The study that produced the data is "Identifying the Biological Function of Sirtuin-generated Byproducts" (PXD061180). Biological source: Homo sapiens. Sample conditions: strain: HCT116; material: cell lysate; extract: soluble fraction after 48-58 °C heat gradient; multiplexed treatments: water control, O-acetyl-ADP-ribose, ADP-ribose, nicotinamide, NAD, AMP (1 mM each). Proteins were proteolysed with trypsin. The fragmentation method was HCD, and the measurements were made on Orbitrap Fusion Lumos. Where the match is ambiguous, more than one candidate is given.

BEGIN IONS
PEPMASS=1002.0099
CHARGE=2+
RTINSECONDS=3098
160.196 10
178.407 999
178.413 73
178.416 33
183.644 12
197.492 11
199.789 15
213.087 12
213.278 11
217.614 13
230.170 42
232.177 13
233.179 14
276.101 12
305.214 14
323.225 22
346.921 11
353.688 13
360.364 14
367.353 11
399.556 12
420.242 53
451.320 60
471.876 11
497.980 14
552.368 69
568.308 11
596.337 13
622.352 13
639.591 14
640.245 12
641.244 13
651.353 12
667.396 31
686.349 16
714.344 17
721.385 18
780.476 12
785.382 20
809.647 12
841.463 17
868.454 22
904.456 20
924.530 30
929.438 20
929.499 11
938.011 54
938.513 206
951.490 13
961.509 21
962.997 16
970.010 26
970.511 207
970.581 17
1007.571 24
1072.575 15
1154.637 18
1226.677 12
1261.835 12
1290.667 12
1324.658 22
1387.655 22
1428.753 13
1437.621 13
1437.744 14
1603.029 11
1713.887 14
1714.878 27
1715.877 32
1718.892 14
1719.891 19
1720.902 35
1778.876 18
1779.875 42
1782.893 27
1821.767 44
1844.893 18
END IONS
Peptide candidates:
1. (tmtpro)-DM(ox)FAFM(ox)GSLDTK(tmtpro) [strong, 90%]
Precursor mass error: +0.8 ppm | Matched intensity: 15% | Bonds covered: 8 of 11 | Protein match: BRISC and BRCA1-A complex member 1 (BABAM1, Q9NWV8) | Protein positions: 263-274 | Organism: Homo sapiens | Residues whose order the peaks leave open: M2-F3, F5-M6, G7-S8
Fragment matches:
552.368 y2
451.320 y1
420.242 b1
667.396 y3
924.530 y6
970.010 precursor-64^2
1007.571 y7-64
868.454 b5-64
1387.655 b10-64
785.382 b4
1154.637 y8-64
721.385 b4-64
714.344 b3
686.349 a3
305.214 whole tag
780.476 y4